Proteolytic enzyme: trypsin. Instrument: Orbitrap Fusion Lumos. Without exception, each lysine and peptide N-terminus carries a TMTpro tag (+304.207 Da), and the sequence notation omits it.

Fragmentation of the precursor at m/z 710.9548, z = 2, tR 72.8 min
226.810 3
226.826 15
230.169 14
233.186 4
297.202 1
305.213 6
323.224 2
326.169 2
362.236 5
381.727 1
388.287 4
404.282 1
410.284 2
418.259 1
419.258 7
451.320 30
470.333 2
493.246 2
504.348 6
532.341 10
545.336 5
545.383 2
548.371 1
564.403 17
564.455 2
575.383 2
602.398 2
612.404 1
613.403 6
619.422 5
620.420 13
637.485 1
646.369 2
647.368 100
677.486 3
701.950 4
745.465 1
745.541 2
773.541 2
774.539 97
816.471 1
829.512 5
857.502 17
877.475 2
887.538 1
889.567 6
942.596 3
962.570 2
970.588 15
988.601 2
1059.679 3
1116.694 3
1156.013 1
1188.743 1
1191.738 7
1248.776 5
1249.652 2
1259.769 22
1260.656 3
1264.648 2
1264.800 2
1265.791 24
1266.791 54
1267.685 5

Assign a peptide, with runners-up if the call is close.
GGLDPLLK (99%)

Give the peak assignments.
305.21 is intact tag, 326.17 is internal-LDP, 362.24 is b1, 419.26 is b2, 451.32 is y1, 504.35 is a3, 532.34 is b3, 564.40 is y2, 647.37 is b4, 677.49 is y3, 701.95 is p-H2O^2, 774.54 is y4, 829.51 is a6, 857.50 is b6, 889.57 is y5, 942.60 is a7, 970.59 is b7, 1059.68 is y7

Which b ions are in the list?
b1, b2, b3, b4, b6 and b7.

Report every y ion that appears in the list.
y1, y2, y3, y4, y5 and y7.

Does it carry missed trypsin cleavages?
There are none.